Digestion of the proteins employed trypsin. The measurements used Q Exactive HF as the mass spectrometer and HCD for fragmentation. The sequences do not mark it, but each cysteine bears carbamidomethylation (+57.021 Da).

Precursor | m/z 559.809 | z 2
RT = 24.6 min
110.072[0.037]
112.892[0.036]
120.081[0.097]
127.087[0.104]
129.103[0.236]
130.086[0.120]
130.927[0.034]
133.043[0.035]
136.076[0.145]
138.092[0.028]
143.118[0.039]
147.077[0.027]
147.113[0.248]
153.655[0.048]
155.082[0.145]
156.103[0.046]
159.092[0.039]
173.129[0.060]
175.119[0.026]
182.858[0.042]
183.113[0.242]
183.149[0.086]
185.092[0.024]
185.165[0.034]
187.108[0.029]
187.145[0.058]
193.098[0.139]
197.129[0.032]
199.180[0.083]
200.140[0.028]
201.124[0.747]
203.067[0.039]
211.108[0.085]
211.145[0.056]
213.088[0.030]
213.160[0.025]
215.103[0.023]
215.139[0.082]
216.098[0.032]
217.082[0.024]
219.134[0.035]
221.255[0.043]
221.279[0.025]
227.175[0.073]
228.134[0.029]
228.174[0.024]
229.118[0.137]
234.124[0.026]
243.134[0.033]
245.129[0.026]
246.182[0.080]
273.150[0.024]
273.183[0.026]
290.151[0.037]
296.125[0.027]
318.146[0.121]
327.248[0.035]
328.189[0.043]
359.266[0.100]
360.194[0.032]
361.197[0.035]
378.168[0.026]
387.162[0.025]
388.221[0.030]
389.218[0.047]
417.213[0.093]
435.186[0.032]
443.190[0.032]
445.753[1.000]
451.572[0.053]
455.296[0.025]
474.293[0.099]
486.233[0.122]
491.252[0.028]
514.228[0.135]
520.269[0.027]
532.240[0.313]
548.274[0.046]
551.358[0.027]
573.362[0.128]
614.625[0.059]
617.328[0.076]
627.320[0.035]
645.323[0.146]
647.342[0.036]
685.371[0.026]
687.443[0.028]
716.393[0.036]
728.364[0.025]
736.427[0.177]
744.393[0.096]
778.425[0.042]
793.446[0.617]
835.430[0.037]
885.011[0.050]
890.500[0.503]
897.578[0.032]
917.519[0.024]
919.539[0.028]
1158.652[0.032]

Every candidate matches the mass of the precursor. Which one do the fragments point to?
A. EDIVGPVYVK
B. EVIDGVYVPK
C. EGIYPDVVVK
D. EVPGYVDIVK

D, sequence EVPGYVDIVK. Tally of matched b and y ions: 2 for A, 5 for B, 2 for C and 11 for D.

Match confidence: 0.99
Fragment matches:
147.11 y1
246.18 y2
359.27 y3
474.29 y4
573.36 y5
736.43 y6
793.45 y7
890.50 y8
445.75 y8(2+)
229.12 b2
645.32 b6
129.10 y1-H2O
130.09 y1-NH3
388.22 y7-H2O(2+)
211.11 b2-H2O
627.32 b6-H2O
201.12 a2
617.33 a6
127.09 internal PG-CO
155.08 internal PG
185.17 internal IV-CO
187.11 internal VD-CO
197.13 internal VP
213.16 internal IV
215.10 internal VD
318.15 internal PGY
328.19 internal VDI
378.17 internal YVD
417.21 internal VPGY
435.19 internal GYVD
491.25 internal YVDI
532.24 internal PGYVD
136.08 Imm-Y